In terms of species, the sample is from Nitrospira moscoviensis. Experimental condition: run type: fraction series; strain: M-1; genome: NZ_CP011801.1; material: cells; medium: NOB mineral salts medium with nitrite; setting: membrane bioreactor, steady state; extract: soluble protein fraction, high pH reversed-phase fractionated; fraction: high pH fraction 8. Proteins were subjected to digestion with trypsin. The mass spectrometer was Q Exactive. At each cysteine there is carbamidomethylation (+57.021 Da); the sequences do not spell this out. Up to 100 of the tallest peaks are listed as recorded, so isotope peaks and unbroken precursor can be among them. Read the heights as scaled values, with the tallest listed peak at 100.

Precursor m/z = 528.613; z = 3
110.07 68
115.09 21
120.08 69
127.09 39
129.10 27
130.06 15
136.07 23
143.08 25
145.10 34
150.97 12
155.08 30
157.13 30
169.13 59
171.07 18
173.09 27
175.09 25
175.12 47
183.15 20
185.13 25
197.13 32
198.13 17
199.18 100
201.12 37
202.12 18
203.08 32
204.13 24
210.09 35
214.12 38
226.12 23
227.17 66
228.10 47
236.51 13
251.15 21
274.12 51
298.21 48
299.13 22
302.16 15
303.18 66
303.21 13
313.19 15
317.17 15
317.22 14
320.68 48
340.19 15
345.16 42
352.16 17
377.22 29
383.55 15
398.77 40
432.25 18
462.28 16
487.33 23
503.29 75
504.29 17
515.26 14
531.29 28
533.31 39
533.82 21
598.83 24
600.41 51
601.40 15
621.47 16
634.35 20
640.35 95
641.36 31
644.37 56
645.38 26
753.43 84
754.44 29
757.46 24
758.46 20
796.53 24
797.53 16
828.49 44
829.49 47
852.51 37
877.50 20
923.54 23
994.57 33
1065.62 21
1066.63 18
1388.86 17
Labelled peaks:
175.12	y1
432.25	y4
503.29	y5
640.35	y6
320.68	y6++
753.43	y7
377.22	y7++
852.51	y8
923.54	y9
462.28	y9++
994.57	y10
1065.62	y11
533.31	y11++
598.83	y12++
634.35	y13++
228.10	b3-H2O
299.13	b4-H2O
214.12	AAA internal
274.12	AAM internal
313.19	AAAV internal
345.16	AAMA internal
110.07	imm. H
504.29	y5 13C
533.82	y11++ 13C
754.44	y7 13C
1066.63	y11 13C
Putative IDs:
1. GSTAAMAAAVLHASGLR - 99%
Elemental formula: C66H114N22O21S
Calculated mass: 1582.8250 Da
Taxon: Nitrospira moscoviensis
Precursor neutral mass: 1582.817 Da
Order not fixed by the main ion series: G1-A4, S14-L16
Likely interfering peptide: LLAILLDAGR [z=2] - b2 227.17, b3 298.21, y3 303.18, y5 531.29, y6 644.37, y8 828.49